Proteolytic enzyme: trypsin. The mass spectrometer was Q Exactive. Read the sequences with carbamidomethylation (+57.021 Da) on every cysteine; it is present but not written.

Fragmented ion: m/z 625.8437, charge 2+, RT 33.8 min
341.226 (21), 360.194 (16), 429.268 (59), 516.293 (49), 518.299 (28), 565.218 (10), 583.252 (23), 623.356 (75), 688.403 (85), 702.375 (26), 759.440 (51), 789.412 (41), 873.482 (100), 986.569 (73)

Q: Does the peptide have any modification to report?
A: Nope.

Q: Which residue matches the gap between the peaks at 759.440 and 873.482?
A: gap=114.042; residue=asparagine (N); residue mass=114.043

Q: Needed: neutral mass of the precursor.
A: 1249.673 Da; that is (m/z − 1.00728) times 2.

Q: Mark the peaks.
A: y4 = 518.299, y6 = 688.403, y7 = 759.440, y8 = 873.482, y9 = 986.569, b3-H2O = 360.194

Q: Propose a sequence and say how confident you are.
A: YTLNAGITELR, almost certain

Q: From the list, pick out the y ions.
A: y4, y6, y7, y8 and y9.

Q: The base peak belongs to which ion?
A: It is y8 at m/z 873.482: the last 8 residues (NAGITELR), charge 1+.

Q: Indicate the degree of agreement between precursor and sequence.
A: Against the calculated m/z of 625.8406, the error is +5.0 ppm.